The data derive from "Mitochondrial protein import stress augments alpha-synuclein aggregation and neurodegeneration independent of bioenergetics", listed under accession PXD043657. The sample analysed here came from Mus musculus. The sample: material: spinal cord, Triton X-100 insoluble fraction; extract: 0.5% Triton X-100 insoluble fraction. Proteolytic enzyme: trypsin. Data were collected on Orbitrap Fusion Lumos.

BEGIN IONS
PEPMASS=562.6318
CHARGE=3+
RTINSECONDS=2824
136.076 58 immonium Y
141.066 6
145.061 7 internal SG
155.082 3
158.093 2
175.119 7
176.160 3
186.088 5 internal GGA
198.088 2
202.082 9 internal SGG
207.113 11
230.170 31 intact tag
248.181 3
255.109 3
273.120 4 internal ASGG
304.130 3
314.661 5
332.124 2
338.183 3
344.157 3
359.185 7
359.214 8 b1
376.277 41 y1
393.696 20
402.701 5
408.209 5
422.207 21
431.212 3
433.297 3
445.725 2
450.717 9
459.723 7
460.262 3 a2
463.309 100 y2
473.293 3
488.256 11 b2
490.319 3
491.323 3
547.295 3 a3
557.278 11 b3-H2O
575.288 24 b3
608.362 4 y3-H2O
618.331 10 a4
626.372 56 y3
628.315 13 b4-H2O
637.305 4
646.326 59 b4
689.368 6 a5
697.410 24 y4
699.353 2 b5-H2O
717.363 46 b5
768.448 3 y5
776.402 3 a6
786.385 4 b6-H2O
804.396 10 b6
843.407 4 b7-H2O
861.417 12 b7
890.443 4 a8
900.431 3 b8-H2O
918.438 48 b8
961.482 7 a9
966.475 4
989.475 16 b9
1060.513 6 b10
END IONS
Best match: [TMT6plex]-EESAASGGAAYSK[TMT6plex]
Conf.: 99%
Monoisotopic mass: 1684.8674 Da | Precursor error: +3.7 ppm | Intensity explained: 80% | Bond coverage: 12 of 12 | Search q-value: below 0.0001 | Neutral mass: 1684.874 Da